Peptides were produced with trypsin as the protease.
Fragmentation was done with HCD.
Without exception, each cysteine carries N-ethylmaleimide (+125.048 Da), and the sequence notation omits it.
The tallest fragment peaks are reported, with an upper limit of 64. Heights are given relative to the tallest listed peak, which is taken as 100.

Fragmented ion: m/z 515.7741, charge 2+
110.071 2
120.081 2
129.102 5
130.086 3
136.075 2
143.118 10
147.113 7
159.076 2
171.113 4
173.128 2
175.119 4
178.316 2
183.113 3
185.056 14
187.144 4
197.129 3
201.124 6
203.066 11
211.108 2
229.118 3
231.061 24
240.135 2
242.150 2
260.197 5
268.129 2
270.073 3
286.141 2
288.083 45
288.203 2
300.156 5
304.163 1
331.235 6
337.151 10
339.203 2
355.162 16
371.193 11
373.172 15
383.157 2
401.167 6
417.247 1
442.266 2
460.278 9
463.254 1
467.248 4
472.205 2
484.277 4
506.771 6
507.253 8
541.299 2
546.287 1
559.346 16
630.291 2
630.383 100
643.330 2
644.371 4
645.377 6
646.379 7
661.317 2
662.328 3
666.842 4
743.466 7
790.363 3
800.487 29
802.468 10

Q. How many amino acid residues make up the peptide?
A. Its length is 10 residues.

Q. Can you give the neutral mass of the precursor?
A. The m/z less the proton mass (1.00728), all multiplied by 2, is 1029.534 Da.

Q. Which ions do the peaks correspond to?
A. 147.11 is y1, 260.20 is y2, 331.24 is y3, 460.28 is y4, 559.35 is y5, 630.38 is y6, 743.47 is y7, 800.49 is y8, 231.06 is b2, 288.08 is b3, 401.17 is b4, 472.21 is b5, 129.10 is y1-H2O, 130.09 is y1-NH3, 442.27 is y4-H2O, 270.07 is b3-H2O, 383.16 is b4-H2O, 203.07 is a2, 373.17 is a4, 506.77 is precursor-H2O^2, 143.12 is internal-GI-CO, 171.11 is internal-GI, 201.12 is internal-VE-CO, 211.11 is internal-VE-H2O, 229.12 is internal-VE, 242.15 is internal-GIA, 286.14 is internal-DGI, 300.16 is internal-AVE, 371.19 is internal-AVEA

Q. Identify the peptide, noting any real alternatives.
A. DDGIAVEAIK (99%)

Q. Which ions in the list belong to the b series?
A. b2, b3, b4 and b5.

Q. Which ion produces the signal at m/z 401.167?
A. That peak, m/z 401.167, is b4: the first 4 residues (DDGI), charge 1+.